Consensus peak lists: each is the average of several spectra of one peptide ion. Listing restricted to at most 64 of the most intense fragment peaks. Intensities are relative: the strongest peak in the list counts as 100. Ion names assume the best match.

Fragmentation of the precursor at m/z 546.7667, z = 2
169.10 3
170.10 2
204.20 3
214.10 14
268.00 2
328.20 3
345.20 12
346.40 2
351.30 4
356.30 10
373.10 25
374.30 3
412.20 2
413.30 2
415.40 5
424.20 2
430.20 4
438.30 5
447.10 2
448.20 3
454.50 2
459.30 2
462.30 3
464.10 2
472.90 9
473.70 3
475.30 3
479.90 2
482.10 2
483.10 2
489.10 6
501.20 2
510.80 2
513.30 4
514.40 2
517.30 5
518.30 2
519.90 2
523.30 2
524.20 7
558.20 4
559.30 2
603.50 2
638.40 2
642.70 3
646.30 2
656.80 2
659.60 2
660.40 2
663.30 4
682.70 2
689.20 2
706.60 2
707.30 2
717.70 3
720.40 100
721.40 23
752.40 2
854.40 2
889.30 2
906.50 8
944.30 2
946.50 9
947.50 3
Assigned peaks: [(204.20, "y2 +GK"), (351.30, "y3 +F"), (438.30, "y4 +S"), (663.30, "y6 +QP"), (720.40, "y7 +G"), (906.50, "y8 +W"), (373.10, "b2 +WW"), (430.20, "b3 +G"), (558.20, "b4 +Q"), (946.50, "b8"), (517.30, "y5-H2O"), (412.20, "b3-H2O"), (638.40, "b5-NH3"), (345.20, "a2"), (374.30, "b2 M+1"), (559.30, "b4 M+1"), (721.40, "y7 M+1"), (947.50, "b8 M+1")]
Shortlist:
1. WWGQPSFGK | 0.99
Modified residues: none | Calculated monoisotopic mass: 1091.5189 Da | Share of listed intensity explained: 61% | Source protein: Uncharacterized protein C530.07c (SPBC530.07c, O59743) | Residues: 194-202 | Organism: Schizosaccharomyces pombe | Order not fixed by the main ion series: none

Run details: The sample originates from Schizosaccharomyces pombe. Fragmentation technique: CID. Fragments were measured at unit resolution, so match them within 0.5 m/z.